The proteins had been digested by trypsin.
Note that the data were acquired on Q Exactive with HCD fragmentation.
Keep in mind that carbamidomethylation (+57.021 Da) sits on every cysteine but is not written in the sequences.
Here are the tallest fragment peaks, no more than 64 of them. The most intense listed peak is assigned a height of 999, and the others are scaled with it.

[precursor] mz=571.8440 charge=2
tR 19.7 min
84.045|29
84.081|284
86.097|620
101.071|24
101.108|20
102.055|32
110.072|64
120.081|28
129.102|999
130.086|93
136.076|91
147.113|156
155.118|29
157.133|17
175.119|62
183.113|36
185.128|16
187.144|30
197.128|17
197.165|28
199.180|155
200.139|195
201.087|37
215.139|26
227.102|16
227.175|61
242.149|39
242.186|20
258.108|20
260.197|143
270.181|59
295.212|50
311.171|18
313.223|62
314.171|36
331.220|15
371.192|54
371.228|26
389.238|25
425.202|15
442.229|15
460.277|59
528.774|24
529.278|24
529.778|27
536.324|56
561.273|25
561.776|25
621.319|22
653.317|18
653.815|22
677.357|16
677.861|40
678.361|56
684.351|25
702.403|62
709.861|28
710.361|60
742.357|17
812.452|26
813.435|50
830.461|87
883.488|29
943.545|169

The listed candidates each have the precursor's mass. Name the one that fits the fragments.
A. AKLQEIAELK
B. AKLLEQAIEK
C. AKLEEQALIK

A
The matched b and y ions number 11 for A, 8 for B and 8 for C.

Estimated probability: 0.99
Matched peaks: {"147.11": "y(1)", "260.20": "y(2)", "389.24": "y(3)", "460.28": "y(4)", "702.40": "y(6)", "830.46": "y(7)", "943.55": "y(8)", "536.32": "y(9)++", "200.14": "b(2)", "313.22": "b(3)", "883.49": "b(8)", "129.10": "y(1)-H2O", "130.09": "y(1)-NH3", "242.19": "y(2)-H2O", "371.23": "y(3)-H2O", "812.45": "y(7)-H2O", "813.44": "y(7)-NH3", "183.11": "b(2)-NH3", "295.21": "b(3)-H2O", "157.13": "internal IA-CO", "185.13": "internal IA", "201.09": "internal AE", "242.15": "internal LQ", "258.11": "internal QE", "314.17": "internal EIA", "371.19": "internal LQE", "442.23": "internal QEIA", "84.05": "imm(E-H2O)", "84.08": "imm(K-NH3)", "86.10": "imm(L/I)", "101.07": "imm(Q)", "101.11": "imm(K)", "102.06": "imm(E)"}